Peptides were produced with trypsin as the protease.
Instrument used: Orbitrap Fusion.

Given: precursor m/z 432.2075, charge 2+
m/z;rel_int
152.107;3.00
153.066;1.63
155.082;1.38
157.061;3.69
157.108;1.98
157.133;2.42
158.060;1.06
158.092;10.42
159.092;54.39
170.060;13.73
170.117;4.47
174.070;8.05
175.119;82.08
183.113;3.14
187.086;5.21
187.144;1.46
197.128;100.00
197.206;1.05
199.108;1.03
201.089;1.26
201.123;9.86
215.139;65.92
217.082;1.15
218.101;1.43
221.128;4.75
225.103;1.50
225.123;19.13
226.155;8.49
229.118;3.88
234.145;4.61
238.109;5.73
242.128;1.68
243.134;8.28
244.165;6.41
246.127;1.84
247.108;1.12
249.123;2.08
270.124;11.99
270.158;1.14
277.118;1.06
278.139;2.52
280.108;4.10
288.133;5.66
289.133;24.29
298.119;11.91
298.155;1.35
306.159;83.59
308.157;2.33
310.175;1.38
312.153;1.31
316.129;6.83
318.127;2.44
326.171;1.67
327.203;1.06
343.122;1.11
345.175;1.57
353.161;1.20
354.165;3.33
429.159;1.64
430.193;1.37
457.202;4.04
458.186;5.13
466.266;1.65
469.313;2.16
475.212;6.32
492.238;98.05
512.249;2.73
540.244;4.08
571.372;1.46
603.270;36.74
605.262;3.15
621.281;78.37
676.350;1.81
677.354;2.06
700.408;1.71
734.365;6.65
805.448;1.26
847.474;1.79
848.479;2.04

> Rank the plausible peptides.
EIPAM(+15.99)MR - good, 90%

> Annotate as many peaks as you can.
306.16 → y2+
175.12 → y1+
621.28 → y5+
215.14 → a2+
289.13 → y2-NH3+
225.12 → b2-H2O+
158.09 → y1-NH3+
243.13 → b2+
734.37 → y6+
540.24 → b5-H2O+
157.11 → y1-H2O+